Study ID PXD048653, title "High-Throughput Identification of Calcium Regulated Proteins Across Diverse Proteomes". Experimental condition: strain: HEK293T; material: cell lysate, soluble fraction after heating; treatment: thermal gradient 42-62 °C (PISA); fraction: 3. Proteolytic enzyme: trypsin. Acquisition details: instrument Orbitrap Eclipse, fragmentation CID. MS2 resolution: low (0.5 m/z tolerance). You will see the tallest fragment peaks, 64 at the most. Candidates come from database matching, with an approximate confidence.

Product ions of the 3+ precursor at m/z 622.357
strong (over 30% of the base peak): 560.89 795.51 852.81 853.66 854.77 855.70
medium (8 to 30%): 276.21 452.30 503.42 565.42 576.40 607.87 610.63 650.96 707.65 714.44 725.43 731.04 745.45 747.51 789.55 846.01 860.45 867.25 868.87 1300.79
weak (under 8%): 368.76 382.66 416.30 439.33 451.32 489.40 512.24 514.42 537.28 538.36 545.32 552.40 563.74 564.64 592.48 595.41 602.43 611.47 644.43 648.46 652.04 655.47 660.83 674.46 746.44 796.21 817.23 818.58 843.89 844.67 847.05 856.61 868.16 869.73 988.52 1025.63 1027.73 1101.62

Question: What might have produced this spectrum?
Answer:
* (tmtpro)-RGFVLQDTVEQLR (99%)

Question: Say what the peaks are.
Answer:
416.30: y_3
439.33: b_5(2+)
503.42: b_6(2+)
545.32: y_4
560.89: b_7(2+)
644.43: y_5
648.46: b_3-NH3
660.83: b_9(2+)
674.46: y_11(2+)
725.43: b_10(2+)
745.45: y_6
747.51: b_4-NH3
789.55: b_11(2+)
846.01: b_12(2+)
860.45: y_7
988.52: y_8
1101.62: y_9